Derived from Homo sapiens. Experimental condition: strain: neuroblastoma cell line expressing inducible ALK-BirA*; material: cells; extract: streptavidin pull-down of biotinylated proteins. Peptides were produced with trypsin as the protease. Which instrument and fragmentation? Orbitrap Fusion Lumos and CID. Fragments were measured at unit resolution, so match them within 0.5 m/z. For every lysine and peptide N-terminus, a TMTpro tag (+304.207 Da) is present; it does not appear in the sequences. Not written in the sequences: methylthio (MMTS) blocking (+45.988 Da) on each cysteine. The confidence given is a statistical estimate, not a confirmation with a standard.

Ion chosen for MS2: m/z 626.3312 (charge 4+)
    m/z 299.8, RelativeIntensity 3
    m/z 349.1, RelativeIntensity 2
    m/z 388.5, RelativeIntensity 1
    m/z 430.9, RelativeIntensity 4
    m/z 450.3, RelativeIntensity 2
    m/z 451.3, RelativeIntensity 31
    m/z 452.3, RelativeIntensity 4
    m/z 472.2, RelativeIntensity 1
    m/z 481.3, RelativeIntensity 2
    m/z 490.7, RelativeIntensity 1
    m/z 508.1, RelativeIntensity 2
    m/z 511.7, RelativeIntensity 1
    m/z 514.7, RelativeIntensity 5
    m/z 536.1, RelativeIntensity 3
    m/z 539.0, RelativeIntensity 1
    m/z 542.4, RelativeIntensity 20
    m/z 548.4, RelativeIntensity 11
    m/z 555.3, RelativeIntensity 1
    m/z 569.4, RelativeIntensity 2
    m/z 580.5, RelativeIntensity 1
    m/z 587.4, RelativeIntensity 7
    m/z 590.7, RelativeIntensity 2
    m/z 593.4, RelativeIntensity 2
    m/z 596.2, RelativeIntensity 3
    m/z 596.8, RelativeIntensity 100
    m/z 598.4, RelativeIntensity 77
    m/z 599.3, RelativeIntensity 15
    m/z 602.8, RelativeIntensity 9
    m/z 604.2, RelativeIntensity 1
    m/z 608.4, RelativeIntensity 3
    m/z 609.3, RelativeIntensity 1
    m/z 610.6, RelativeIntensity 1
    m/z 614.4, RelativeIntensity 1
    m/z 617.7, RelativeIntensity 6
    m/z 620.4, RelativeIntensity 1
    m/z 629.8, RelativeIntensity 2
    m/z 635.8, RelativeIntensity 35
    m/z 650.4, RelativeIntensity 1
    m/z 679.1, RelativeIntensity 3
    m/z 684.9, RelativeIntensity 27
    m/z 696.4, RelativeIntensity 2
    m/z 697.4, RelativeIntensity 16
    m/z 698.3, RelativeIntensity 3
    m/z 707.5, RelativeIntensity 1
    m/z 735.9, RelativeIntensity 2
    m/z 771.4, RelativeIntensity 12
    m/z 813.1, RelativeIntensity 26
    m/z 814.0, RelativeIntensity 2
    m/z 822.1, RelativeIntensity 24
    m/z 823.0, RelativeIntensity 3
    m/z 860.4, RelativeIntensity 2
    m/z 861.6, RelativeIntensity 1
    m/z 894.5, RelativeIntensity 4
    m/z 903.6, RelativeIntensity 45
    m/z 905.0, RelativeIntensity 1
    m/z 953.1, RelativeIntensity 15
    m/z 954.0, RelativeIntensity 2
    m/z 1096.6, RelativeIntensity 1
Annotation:
m/z 451.3: y1
m/z 598.4: y2
m/z 299.8: y2²⁺
m/z 697.4: y3
m/z 860.4: y4
m/z 430.9: y4²⁺
m/z 481.3: y5²⁺
m/z 822.1: b16²⁺
m/z 903.6: b17²⁺
m/z 953.1: b18²⁺
m/z 813.1: b16-H2O²⁺
m/z 894.5: b17-H2O²⁺
m/z 771.4: b15²⁺ or y15-H2O²⁺
m/z 452.3: y1 13C
m/z 599.3: y2 13C
m/z 698.3: y3 13C
m/z 861.6: y4 13C
Best candidate: SVHEWAGGGGGGGGATYVFK
Estimated confidence: 99%
Next best: none in contention
Elemental formula: C101[13C]14H170N26[15N]4O32 | Monoisotopic mass: 2501.2949 Da | Mass error: +0.3 ppm | Cleavages seen: 5 of 19 | Protein match: ALK tyrosine kinase receptor (ALK, Q9UM73) | Protein positions: 810-829 | Stretches of unproven order: S1-A15